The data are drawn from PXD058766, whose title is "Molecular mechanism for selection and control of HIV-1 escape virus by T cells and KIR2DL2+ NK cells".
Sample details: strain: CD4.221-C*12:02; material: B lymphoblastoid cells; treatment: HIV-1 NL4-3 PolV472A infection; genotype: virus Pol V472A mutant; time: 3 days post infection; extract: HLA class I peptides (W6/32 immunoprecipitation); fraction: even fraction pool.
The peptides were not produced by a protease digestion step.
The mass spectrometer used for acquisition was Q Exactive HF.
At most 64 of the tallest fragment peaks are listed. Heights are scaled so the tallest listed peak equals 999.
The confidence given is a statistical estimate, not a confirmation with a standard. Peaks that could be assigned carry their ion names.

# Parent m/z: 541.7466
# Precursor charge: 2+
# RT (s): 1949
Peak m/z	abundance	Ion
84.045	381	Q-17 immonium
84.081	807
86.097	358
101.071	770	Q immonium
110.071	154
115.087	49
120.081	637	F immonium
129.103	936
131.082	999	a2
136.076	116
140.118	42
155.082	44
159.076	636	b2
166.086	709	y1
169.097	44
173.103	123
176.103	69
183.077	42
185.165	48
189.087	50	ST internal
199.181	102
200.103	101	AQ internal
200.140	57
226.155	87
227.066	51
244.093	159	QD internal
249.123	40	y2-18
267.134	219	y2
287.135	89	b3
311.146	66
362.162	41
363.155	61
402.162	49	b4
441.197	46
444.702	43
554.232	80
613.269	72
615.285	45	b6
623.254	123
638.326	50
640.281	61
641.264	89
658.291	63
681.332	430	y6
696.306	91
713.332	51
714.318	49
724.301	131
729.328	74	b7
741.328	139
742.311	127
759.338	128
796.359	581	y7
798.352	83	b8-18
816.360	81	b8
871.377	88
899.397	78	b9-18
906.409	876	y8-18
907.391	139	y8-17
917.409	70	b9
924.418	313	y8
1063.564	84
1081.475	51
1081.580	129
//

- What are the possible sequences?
  1) SAQDGRNSTF (prob. 99%)

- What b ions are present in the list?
  b2, b3, b4, b6, b7, b8 and b9.

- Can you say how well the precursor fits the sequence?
  Calculation gives m/z 541.7467, hence an error of -0.2 ppm.

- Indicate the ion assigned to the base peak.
  The annotation at m/z 131.082 is a2, which stands for the first 2 residues (SA), charge 1+, minus CO.